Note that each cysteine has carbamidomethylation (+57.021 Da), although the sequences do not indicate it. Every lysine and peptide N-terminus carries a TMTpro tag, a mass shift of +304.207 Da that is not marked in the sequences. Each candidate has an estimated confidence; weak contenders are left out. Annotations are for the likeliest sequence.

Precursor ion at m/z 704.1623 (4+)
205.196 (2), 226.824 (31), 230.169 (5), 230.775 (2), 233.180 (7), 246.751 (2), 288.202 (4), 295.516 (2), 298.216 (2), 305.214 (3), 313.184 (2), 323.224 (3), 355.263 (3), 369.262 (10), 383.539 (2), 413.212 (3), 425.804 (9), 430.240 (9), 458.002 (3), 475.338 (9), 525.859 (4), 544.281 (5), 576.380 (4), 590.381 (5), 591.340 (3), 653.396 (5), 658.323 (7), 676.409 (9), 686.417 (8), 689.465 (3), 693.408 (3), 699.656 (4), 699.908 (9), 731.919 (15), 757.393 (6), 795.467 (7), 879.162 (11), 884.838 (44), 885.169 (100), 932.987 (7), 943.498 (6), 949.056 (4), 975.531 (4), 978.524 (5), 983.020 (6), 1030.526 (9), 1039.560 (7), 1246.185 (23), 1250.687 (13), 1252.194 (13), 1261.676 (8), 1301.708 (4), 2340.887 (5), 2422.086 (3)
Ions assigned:
| m/z | ion |
|---|---|
| 731.919 | y11++ |
| 369.262 | b1++ |
| 676.409 | b7++ |
| 430.240 | y4 |
| 699.908 | precursor-NH3++++ |
| 1030.526 | y10 |
| 425.804 | b2++ |
| 475.338 | b3++ |
| 686.417 | b11+++ |
| 932.987 | y15++ |
| 795.467 | b14+++ |
| 658.323 | y6 |
| 757.393 | y7 |
| 943.498 | y9 |
| 653.396 | b10+++ |
| 544.281 | y5 |
| 590.381 | b5++ |
| 525.859 | b4++ |
| 699.656 | precursor-H2O++++ |
| 305.214 | whole tag |
| 413.212 | y4-NH3 |
| 313.184 | VVN internal |
Peptide: KIVTEGDKSSVVNNPTGR
Reliability: high, 99%
Modified residues: only the fixed ones
Precursor error: -1.0 ppm
Intensity explained: 31%
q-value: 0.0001
Measured neutral mass: 2812.620 Da
Order not shown by the fragments: G6-D7, P15-R18

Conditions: The digestion used trypsin. Acquired on Orbitrap Fusion Lumos.